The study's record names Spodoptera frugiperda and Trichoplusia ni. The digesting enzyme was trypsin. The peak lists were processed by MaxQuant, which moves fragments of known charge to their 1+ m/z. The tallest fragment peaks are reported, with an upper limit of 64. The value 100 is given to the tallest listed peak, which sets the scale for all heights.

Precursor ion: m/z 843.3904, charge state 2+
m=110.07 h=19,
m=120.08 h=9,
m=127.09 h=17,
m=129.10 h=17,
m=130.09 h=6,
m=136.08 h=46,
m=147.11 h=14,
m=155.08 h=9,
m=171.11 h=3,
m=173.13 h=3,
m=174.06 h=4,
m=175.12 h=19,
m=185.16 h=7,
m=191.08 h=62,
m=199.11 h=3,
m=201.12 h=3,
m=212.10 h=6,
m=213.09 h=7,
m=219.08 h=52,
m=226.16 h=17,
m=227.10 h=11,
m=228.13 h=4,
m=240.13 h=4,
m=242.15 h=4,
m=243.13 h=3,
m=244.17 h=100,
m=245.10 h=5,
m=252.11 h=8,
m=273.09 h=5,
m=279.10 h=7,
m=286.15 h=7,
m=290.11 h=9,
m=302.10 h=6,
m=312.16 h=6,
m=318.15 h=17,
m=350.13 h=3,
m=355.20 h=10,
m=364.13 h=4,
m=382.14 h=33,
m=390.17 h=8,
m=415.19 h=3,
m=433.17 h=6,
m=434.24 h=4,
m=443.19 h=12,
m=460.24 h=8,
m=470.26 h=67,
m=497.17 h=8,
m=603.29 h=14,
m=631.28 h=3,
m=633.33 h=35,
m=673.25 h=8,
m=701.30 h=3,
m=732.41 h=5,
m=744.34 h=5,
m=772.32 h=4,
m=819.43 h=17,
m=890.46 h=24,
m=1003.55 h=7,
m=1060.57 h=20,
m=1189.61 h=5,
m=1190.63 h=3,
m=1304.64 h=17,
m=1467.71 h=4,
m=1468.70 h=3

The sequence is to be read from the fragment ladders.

Precursor: m/z 843.3904; charge: 2+; neutral mass: 1684.766 Da.

y fragments, read from the C-terminus, starting with one water and one proton (19.018):
y1 147.11: +128.09 = K
y2 244.17: +97.06 = P
y4 470.26: +226.09 = a gap that fits E + P (order open)
y5 633.33: +163.07 = Y
y7 819.43: +186.10 = a gap that fits S + V (order open)
y8 890.46: +71.03 = A
y9 1003.55: +113.09 = L/I
y10 1060.57: +57.02 = G
y11 1189.61: +129.04 = E
y12 1304.64: +115.03 = D
y13 1467.71: +163.07 = Y
Last y ion to MH+: 218.06 = a gap that fits A + M(+15.99), or M + S (order open)

b ions read from the N-terminal end; the starting point is a proton (1.007):
b2 219.08: +218.07 = a gap that fits A + M(+15.99), or M + S (order open)
b3 382.14: +163.06 = Y
b4 497.17: +115.03 = D

The steps fix (218.07 Da)YDEGLA(186.10 Da)Y(226.09 Da)PK, where a mass stands for residues that they leave open. Each L may be isoleucine.

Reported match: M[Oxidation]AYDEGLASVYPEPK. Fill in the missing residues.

Gap 218.07 -> M[Oxidation]A (218.073)
Gap 186.10 -> SV (186.100)
Gap 226.09 -> PE (226.095)
The whole peptide comes to 1684.765 Da, against 1684.766 measured.

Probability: 99%
Ion assignments: y2 (244.17), y4 (470.26), a2 (191.08), b2 (219.08), imm(Y) (136.08), y5 (633.33), b3 (382.14), y8 (890.46), y10 (1060.57), y7 (819.43), y12 (1304.64), y2-H2O (226.16), y1-H2O (129.10), b3-CH4SO (318.15), y1 (147.11), int(PE) (227.10), y3-H2O (355.20), b2-CH4SO (155.08), b4 (497.17), int(YPE) (390.17), y9 (1003.55), int(YD) (279.10), b4-CH4SO (433.17), int(DEG) (302.10), y1-NH3 (130.09), y11 (1189.61), int(GLA) (242.15), b3-H2O (364.13), y13 (1467.71), int(PE-CO) (199.11), int(GL) (171.11), int(AYD) (350.13)